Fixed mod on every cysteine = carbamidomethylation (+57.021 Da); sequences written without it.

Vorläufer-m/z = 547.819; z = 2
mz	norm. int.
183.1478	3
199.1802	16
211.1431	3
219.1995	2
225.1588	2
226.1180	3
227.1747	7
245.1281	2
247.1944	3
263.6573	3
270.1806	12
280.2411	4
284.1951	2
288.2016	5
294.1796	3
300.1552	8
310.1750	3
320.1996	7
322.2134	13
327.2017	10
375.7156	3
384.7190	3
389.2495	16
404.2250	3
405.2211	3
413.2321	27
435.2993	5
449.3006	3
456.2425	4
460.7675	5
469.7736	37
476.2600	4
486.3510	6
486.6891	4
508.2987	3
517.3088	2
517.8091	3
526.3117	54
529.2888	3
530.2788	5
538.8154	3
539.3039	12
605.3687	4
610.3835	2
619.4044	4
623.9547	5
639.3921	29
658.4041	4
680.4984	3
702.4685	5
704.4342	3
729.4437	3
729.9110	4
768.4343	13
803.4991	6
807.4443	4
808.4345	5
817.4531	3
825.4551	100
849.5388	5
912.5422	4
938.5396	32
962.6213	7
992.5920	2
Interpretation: [+43.0058]-LLGELHTLR (firm)
Modifications: carbamylation on the N-terminus
Elemental formula: C48H83N15O14
Source protein: Pericentriolar material 1 protein (PCM1, Q15154)
Species: Homo sapiens
Measured neutral mass: 1093.623 Da
Stretches of unproven order: none
Ion assignments:
y2 288.2016
y3 389.2495
y4 526.3117
y4++ 263.6573
y5 639.3921
y5++ 320.1996
y6 768.4343
y6++ 384.7190
y7 825.4551
y7++ 413.2321
y8 938.5396
y8++ 469.7736
b2 270.1806
b3 327.2017
b4 456.2425
b7++ 404.2250
b8++ 460.7675
y4-H2O 508.2987
y6-H2O++ 375.7156
y7-NH3 808.4345
precursor-H2O++ 538.8154
precursor-NH3++ 539.3039
internal LGE 300.1552

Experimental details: The sample material stems from Homo sapiens. Sample details: strain: BT-474; material: cultured breast cancer cells; extract: full proteome, hydrophilic strong anion exchange fractionation; fraction: 7. Peptides were generated by digestion with trypsin. Precursor fragmentation: HCD.